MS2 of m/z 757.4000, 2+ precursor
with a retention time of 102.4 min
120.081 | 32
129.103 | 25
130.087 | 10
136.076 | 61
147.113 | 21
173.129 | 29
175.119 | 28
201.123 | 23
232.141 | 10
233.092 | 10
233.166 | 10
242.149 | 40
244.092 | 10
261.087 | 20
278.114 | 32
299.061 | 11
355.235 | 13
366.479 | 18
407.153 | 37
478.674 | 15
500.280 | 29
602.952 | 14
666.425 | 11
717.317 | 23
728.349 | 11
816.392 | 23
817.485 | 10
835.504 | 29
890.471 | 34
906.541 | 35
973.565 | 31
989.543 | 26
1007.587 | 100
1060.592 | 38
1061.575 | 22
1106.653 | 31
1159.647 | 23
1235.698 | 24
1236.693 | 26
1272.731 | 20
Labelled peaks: imm(Y) (136.076); internal VT-28 (173.129); y1 (175.119); internal VT (201.123); y2 (232.141); internal NE (244.092); b2-17 (261.087); b2 (278.114); b3 (407.153); y7-18 (817.485); y7 (835.504); y8 (906.541); y9 (1007.587); y10 (1106.653); y11 (1235.698); y11 isotope (1236.693)
Peptide: YNEVTATYLLLGR isolated at M+1 (prob. 90%)
Elemental formula: C69H109N17O21 | Calculated mass: 1511.7984 Da | Observed mass: 1512.785 Da (M+1 peak) | Order not fixed by the main ion series: Y1-N2, T7-L11
Looks chimeric with: IQLVAVNYIPEVR/2 at m/z 757.44, with b2 (242.149); b3 (355.235); y4 (500.280); y7 (890.471); y8 (989.543); y10 (1159.647); y11 (1272.731)

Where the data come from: Sampled organism(s): Homo sapiens. Sample details: run type: fraction series; strain: HEK293; material: cells; dose: 25 µg peptide; fraction: 03. Digestion was done with trypsin. Fragmentation used: HCD.